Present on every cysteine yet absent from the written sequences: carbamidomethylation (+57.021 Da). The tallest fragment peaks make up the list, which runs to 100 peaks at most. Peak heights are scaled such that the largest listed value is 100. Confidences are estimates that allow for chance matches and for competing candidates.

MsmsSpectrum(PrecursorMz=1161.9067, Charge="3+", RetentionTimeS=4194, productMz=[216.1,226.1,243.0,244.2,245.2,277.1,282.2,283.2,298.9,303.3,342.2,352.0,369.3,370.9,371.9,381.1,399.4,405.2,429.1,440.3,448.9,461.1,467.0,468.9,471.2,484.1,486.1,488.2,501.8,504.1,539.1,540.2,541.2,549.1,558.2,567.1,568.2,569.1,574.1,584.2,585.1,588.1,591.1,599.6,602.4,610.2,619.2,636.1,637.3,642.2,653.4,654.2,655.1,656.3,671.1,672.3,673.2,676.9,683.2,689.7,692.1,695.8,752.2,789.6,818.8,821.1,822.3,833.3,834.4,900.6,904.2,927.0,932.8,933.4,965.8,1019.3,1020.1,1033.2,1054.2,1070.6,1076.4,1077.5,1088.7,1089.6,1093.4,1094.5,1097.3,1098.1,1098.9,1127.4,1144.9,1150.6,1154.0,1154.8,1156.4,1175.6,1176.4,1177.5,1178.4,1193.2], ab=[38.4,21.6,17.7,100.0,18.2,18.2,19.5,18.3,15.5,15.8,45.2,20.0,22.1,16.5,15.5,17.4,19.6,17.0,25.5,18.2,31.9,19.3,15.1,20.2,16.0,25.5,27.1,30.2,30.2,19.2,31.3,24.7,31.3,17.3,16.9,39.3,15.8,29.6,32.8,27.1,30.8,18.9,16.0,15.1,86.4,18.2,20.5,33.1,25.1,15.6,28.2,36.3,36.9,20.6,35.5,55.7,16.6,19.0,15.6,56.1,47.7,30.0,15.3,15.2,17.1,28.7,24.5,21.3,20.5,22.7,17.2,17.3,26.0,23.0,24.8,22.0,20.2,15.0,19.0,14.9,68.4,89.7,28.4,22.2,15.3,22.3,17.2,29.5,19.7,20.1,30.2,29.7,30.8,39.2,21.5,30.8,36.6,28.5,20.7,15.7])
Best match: ANGGSNTSPEDFLSQFEVTLLTVGK[Butyryl]EGGNGYPK, low, 40%
Annotated peaks: b3-NH3 or y2-H2O at 226.1 | b3 at 243.0 | y2 at 244.2 | b4-H2O at 282.2 | y10^2 at 539.1 | b7 at 602.4 | y7 at 692.1 | y19^2 at 1054.2 | y10 at 1076.4 | y21^2 at 1154.0 | y11 at 1175.6

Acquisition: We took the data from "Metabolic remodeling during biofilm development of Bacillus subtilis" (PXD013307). In terms of species, the sample is from Bacillus subtilis subsp. subtilis NCIB 3610 = ATCC 6051 = DSM 10. The sample: strain: NCIB 3610; material: pellicle biofilm cells; time: 28 h. Digestion enzyme: trypsin. The experiment used HCD for fragmentation. MS2 resolution: low (0.5 m/z tolerance).